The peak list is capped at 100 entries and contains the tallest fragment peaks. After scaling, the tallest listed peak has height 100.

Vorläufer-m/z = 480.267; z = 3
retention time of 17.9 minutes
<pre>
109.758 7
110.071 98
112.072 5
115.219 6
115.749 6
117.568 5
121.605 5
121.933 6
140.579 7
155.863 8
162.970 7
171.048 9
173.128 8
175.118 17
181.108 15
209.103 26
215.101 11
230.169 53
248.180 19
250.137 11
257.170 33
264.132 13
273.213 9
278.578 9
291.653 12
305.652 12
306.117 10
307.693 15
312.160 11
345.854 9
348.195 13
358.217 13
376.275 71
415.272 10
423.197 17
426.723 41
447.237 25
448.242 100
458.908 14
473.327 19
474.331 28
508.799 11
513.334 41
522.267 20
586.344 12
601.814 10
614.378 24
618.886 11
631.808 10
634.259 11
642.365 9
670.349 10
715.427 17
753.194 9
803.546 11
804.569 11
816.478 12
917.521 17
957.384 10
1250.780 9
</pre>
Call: HADVVTTTTHK(tmt) (near certain)
Elemental formula: C59[13C]4H104N17[15N]O20; Calculated mass: 1437.7779 Da; Share of listed intensity explained: 49%; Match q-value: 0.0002; Source protein: Serine hydroxymethyltransferase (SHMT2, A0ABI7YGU1); Position in protein: 598-608; Species: Felis catus; Precursor neutral mass: 1437.779 Da
Ions assigned:
110.071  H immonium
376.275  y1
230.169  tag ion
513.334  y2
257.170  y2++
209.103  b2
614.378  y3
522.267  b5
423.197  b4
917.521  y6
715.427  y4
181.108  a2
307.693  y3++
358.217  y4++
816.478  y5
312.160  b6++
508.799  y7++
215.101  internal-DV
306.117  b3-H2O
642.365  y10-H2O++

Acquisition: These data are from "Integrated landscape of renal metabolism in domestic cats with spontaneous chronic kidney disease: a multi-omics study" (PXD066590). Derived from Felis catus. Conditions of this sample: material: kidney cortex. Protease: trypsin. Spectrometer: Orbitrap Fusion Lumos.